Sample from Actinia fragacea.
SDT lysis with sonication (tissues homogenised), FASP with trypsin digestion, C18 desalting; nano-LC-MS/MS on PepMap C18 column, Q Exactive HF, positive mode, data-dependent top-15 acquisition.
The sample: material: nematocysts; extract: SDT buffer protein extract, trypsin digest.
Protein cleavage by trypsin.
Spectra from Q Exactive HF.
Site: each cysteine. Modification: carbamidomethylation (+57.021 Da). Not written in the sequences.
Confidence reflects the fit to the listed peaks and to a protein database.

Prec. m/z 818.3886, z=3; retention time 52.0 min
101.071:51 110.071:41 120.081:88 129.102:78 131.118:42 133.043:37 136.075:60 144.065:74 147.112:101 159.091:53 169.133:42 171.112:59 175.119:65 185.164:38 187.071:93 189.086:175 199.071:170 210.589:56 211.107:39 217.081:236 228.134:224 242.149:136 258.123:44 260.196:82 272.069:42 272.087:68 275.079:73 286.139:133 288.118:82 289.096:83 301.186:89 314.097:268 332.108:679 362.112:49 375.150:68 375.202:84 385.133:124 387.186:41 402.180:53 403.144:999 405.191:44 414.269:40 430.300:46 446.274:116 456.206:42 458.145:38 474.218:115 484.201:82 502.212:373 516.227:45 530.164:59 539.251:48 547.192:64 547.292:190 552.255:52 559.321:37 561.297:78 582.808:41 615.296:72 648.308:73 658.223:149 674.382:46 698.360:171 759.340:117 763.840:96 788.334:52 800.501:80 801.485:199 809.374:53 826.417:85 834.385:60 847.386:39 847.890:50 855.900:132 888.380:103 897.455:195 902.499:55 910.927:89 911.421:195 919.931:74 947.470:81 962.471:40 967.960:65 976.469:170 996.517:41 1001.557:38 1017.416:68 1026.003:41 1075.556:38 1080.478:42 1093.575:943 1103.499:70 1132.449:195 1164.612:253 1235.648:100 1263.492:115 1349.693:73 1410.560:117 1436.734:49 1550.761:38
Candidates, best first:
1. DTDAVLQCNSNAAPVAQHDWLK [99%]
PTMs: only the fixed ones
Molecular formula: C104H161N31O36S
Theoretical neutral mass: 2452.1441 Da
Mass error: -0.1 ppm
Intensity explained: 71%
Bond coverage: 20 of 21
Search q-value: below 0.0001
Order not fixed by the main ion series: D1-T2
Peaks accounted for:
147.112	y1
260.196	y2
446.274	y3
561.297	y4
698.360	y5
826.417	y6
897.455	y7
996.517	y8
1093.575	y9
547.292	y9^2+
1164.612	y10
582.808	y10^2+
1235.648	y11
1349.693	y12
1436.734	y13
1550.761	y14
855.900	y15^2+
919.931	y16^2+
976.469	y17^2+
1026.003	y18^2+
217.081	b2
332.108	b3
403.144	b4
502.212	b5
615.296	b6
129.102	y1-18
1075.556	y9-18
847.386	y15-17^2+
910.927	y16-18^2+
911.421	y16-17^2+
967.960	y17-17^2+
199.071	b2-18
314.097	b3-18
385.133	b4-18
484.201	b5-18
189.086	a2
375.150	a4
474.218	a5
171.112	int AV
187.071	int DA
242.149	int LQ
275.079	int CN
286.139	int DAV
288.118	int TDA
289.096	int QC
362.112	int CNS
387.186	int TDAV
402.180	int LQC
552.255	int HDWL
648.308	int PVAQHD
101.071	imm Q
110.071	imm H
133.043	imm C(cam)
159.091	imm W
847.890	y15-17^2+ iso1
Probably mixed in: INFMDEEGYSNYR, charge 2, m/z 819.35; its peaks: y1 175.119, b2 228.134, b3 375.202, y4 539.251, y6 759.340, y7 888.380, y9 1132.449, y10 1263.492, y11 1410.560